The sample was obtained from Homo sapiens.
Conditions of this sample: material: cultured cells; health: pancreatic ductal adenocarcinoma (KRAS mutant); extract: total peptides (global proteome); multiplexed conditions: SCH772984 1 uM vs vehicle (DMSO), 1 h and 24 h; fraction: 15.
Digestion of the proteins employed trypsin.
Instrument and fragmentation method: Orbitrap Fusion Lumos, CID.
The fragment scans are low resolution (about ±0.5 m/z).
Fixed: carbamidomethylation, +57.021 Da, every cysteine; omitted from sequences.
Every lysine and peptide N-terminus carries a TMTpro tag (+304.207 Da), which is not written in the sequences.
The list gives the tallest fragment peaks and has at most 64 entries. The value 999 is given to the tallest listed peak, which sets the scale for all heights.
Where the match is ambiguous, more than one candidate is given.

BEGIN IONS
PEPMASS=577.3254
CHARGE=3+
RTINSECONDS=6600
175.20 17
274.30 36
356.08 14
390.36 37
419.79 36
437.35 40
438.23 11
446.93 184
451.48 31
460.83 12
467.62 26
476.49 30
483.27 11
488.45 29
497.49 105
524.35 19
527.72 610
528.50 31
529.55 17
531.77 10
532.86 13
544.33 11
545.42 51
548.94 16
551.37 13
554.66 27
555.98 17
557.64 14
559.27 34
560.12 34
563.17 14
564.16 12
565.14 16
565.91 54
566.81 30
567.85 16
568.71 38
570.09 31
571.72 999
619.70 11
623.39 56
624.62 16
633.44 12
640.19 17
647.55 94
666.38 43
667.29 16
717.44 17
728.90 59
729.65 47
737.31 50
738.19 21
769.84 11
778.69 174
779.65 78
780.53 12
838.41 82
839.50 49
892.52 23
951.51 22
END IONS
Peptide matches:
1) FVDILTNWYVR | 0.99
Elemental formula: C77[13C]7H125N17[15N]2O20; Calculated mass: 1728.9524 Da; Precursor error: +1.1 ppm; Bonds covered: 8 of 10; Taxon: Homo sapiens
Ions assigned:
274.30: y2
419.79: y6++
437.35: y3
438.23: y3 13C
446.93: b5++
476.49: y7++
488.45: b6-H2O++
497.49: b6++
545.42: b7-H2O++
554.66: b7++
571.72: precursor-H2O+++
623.39: y4
647.55: b8++
666.38: b3
667.29: b3 13C
728.90: b9++
737.31: y5
738.19: y5 13C
778.69: b10++
838.41: y6
839.50: y6 13C
892.52: b5
951.51: y7